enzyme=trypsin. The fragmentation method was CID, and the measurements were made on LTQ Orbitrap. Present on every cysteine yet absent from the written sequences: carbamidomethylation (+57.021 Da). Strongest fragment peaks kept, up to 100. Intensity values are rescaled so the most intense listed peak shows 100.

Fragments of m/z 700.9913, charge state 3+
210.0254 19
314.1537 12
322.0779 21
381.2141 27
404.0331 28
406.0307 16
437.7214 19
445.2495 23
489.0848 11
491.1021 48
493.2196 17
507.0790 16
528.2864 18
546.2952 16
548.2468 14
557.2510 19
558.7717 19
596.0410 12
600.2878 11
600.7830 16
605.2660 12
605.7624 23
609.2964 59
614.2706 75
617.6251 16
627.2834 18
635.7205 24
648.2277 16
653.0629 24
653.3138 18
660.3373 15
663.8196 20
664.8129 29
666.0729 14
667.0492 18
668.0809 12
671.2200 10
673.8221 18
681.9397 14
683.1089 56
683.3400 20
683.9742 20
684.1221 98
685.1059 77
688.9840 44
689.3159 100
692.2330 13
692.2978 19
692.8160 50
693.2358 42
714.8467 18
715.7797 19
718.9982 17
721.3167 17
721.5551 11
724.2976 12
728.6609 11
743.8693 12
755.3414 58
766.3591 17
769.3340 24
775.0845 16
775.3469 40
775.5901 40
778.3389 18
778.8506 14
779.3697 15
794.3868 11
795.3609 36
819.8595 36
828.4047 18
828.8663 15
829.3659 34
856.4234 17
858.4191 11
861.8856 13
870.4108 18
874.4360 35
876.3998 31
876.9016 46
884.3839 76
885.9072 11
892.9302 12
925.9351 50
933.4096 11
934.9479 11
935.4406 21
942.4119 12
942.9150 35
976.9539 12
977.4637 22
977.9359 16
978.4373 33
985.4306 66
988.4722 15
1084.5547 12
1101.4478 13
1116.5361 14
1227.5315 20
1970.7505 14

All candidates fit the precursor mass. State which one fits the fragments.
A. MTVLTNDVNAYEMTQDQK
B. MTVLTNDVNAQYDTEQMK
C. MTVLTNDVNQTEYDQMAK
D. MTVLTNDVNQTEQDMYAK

D (MTVLTNDVNQTEQDMYAK).

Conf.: very high, 99%
Ions assigned:
884.3839 → y7+
614.2706 → y10++
985.4306 → y8+
755.3414 → y6+
925.9351 → y16-H2O++
876.9016 → y15-NH3++
819.8595 → y14-H2O++
874.4360 → b8+
876.3998 → y15-H2O++
381.2141 → y3+
769.3340 → y13-H2O++
445.2495 → b4+
605.7624 → y10-NH3++
977.4637 → y17-NH3++ isotope
1227.5315 → y10+
557.2510 → y9++
528.2864 → b5-H2O+
778.3389 → y13++
627.2834 → y5+
721.3167 → y12++
493.2196 → y8++
856.4234 → b8-H2O+
546.2952 → b5+
828.8663 → y14++
988.4722 → b9+
660.3373 → b6+
548.2468 → y9-H2O++
1116.5361 → b10+
314.1537 → b3-H2O+
976.9539 → y17-NH3++
605.2660 → y10-H2O++
934.9479 → y16++